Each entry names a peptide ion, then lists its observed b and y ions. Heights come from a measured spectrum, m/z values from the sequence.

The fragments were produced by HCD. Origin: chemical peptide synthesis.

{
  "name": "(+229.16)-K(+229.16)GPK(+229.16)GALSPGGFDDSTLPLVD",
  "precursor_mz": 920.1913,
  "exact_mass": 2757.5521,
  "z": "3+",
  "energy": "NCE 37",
  "moz": [233.113, 294.218, 322.728, 346.197, 443.250, 549.884, 556.334, 578.394, 587.428, 613.913, 644.450, 670.455, 713.971, 762.497, 791.008, 819.519, 893.053, 950.567, 1008.080, 1051.596, 1098.760, 1102.120, 1155.782, 1158.662, 1226.819, 1339.903, 1426.935],
  "abundance": [29, 4, 2, 6, 59, 11, 2, 9, 27, 32, 7, 58, 100, 2, 17, 29, 15, 30, 60, 27, 3, 20, 3, 5, 6, 8, 10],
  "assignment": ["y2", "b1++", "b2++", "y3", "y4", "b4++", "y5", "b5++", "b1", "b6++", "b2", "b7++", "b8++", "b9++", "b10++", "b11++", "b12++", "b13++", "b14++", "b15++", "b4", "b16++", "b5", "b17++", "b6", "b7", "b8"]
}

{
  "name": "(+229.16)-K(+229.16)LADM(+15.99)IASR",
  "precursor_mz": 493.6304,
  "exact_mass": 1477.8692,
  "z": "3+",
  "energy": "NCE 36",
  "moz": [175.119, 294.218, 333.188, 350.760, 386.278, 443.792, 446.272, 517.309, 573.852],
  "abundance": [37, 16, 11, 16, 16, 100, 5, 16, 5],
  "assignment": ["y1", "b1++", "y3", "b2++", "b3++", "b4++", "y4", "b5++", "b6++"]
}

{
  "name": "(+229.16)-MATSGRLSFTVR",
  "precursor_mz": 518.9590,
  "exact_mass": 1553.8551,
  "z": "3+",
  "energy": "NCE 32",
  "moz": [175.119, 417.229, 609.336, 641.345, 690.879, 722.420],
  "abundance": [100, 50, 50, 75, 75, 50],
  "assignment": ["y1", "b6++", "y5", "b10++", "b11++", "y6"]
}

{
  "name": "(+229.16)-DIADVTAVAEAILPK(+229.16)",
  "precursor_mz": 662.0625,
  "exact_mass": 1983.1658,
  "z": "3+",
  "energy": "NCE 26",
  "moz": [237.168, 376.276, 473.328, 586.413, 644.345, 699.497, 743.414, 770.534, 844.461, 899.576, 915.498, 970.613, 1014.567, 1085.604, 1214.647, 1285.684],
  "abundance": [2, 5, 100, 27, 8, 14, 3, 6, 3, 4, 12, 3, 10, 2, 1, 3],
  "assignment": ["y2++", "y1", "y2", "y3", "b4", "y4", "b5", "y5", "b6", "y6", "b7", "y7", "b8", "b9", "b10", "b11"]
}

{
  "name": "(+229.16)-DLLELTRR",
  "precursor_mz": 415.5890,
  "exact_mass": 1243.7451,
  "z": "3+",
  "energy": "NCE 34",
  "moz": [166.114, 175.119, 216.638, 273.180, 331.220, 337.701, 345.197, 394.243, 432.268, 450.785, 458.281, 535.824, 571.365, 674.394, 700.408, 813.492],
  "abundance": [3, 59, 6, 100, 3, 8, 48, 8, 17, 66, 97, 20, 48, 4, 39, 4],
  "assignment": ["y2++", "y1", "y3++", "y4++", "y2", "y5++", "b1", "y6++", "y3", "y7++", "b2", "b7++", "b3", "y5", "b4", "b5"]
}

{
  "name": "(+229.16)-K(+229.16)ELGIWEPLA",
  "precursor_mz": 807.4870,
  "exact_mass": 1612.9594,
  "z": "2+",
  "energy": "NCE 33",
  "moz": [203.139, 300.192, 429.234, 500.334, 587.428, 593.373, 657.895, 706.421, 716.471, 762.963, 829.555, 886.576, 999.660, 1185.740, 1314.782],
  "abundance": [8, 48, 3, 24, 3, 28, 100, 30, 4, 14, 4, 6, 14, 9, 26],
  "assignment": ["y2", "y3", "y4", "b5++", "b1", "b6++", "b7++", "b8++", "b2", "b9++", "b3", "b4", "b5", "b6", "b7"]
}

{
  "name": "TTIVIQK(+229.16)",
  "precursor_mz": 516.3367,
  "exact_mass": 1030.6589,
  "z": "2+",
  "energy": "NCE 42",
  "moz": [203.103, 316.187, 376.276, 415.255, 504.334, 617.418, 656.398, 716.487, 829.571],
  "abundance": [39, 18, 100, 5, 91, 77, 17, 33, 5],
  "assignment": ["b2", "b3", "y1", "b4", "y2", "y3", "b6", "y4", "y5"]
}

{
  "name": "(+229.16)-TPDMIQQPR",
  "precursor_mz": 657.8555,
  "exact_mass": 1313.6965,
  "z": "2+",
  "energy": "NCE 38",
  "moz": [175.119, 272.172, 331.218, 400.230, 492.750, 528.289, 543.298, 641.373, 674.338, 772.413, 787.422, 887.440, 915.481, 984.493, 1043.539],
  "abundance": [18, 35, 100, 9, 3, 11, 63, 7, 48, 85, 31, 12, 20, 96, 9],
  "assignment": ["y1", "y2", "b1", "y3", "y8++", "y4", "b3", "y5", "b4", "y6", "b5", "y7", "b6", "y8", "b7"]
}

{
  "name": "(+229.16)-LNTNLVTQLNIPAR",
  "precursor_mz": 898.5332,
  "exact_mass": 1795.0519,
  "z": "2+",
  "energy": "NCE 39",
  "moz": [175.119, 246.156, 343.209, 343.254, 456.293, 457.297, 558.345, 570.336, 670.388, 672.388, 683.420, 785.472, 811.478, 912.526, 985.588, 1011.595, 1113.646, 1124.679, 1226.731, 1238.722, 1339.769, 1340.774, 1453.812, 1621.948],
  "abundance": [76, 4, 100, 85, 27, 58, 24, 25, 1, 74, 15, 66, 13, 29, 16, 21, 13, 13, 6, 13, 12, 14, 17, 2],
  "assignment": ["y1", "y2", "y3", "b1", "y4", "b2", "b3", "y5", "y12++", "b4", "y6", "b5", "y7", "y8", "b7", "y9", "b8", "y10", "b9", "y11", "y12", "b10", "y13", "b13"]
}

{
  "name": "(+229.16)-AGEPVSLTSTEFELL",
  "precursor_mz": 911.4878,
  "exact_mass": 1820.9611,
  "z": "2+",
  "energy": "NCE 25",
  "moz": [132.102, 245.186, 301.207, 487.271, 683.393, 770.425, 883.509, 984.556, 1071.588, 1172.636, 1301.679, 1448.747, 1577.790],
  "abundance": [8, 29, 10, 26, 44, 17, 100, 42, 15, 15, 49, 15, 10],
  "assignment": ["y1", "y2", "b1", "b3", "b5", "b6", "b7", "b8", "b9", "b10", "b11", "b12", "b13"]
}

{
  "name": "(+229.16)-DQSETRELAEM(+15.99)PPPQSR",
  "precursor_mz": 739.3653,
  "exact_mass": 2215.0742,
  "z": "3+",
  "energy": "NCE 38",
  "moz": [175.119, 244.135, 262.151, 292.661, 341.188, 345.197, 390.210, 473.256, 473.743, 487.262, 538.265, 560.288, 584.315, 594.807, 630.325, 681.368, 689.330, 694.846, 768.364, 790.378, 828.403, 946.479, 957.446, 1028.483, 1075.522, 1188.606, 1388.686],
  "abundance": [36, 4, 11, 8, 6, 37, 3, 21, 16, 24, 21, 23, 33, 19, 40, 100, 55, 86, 10, 15, 2, 3, 1, 2, 2, 4, 5],
  "assignment": ["y1", "y4++", "y2", "y5++", "y6++", "b1", "y3", "b2", "b6++", "y4", "b7++", "b3", "y5", "b8++", "b9++", "y6", "b4", "b10++", "b11++", "b5", "y7", "b6", "y8", "y9", "b7", "b8", "b10"]
}

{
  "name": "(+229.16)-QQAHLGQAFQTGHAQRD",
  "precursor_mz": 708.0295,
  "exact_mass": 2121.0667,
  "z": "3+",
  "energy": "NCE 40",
  "moz": [120.081, 290.146, 313.654, 347.695, 358.229, 392.688, 404.237, 418.204, 432.748, 486.287, 489.242, 496.777, 532.296, 557.324, 626.300, 683.322, 694.383, 784.370, 807.467, 864.489, 912.428, 992.547, 1059.497, 1063.585, 1130.534, 1258.592, 1315.614, 1428.698],
  "abundance": [7, 3, 3, 74, 14, 2, 13, 6, 22, 47, 14, 38, 18, 100, 9, 17, 40, 24, 8, 5, 15, 4, 20, 2, 12, 4, 17, 5],
  "assignment": ["F immonium", "y2", "y5++", "b4++", "b1", "y7++", "b5++", "y3", "b6++", "b2", "y4", "b7++", "b8++", "b3", "y5", "y6", "b4", "y7", "b5", "b6", "y8", "b7", "y9", "b8", "y10", "y11", "y12", "y13"]
}

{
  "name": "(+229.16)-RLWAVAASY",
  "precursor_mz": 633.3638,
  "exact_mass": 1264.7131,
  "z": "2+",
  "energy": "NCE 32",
  "moz": [182.081, 269.113, 340.150, 378.740, 386.271, 411.187, 428.274, 463.792, 499.311, 542.827, 685.435, 756.472, 855.540, 926.577, 997.614, 1084.646],
  "abundance": [33, 48, 4, 11, 5, 2, 38, 88, 100, 78, 5, 16, 24, 33, 34, 10],
  "assignment": ["y1", "y2", "y3", "b4++", "b1", "y4", "b5++", "b6++", "b7++", "b8++", "b3", "b4", "b5", "b6", "b7", "b8"]
}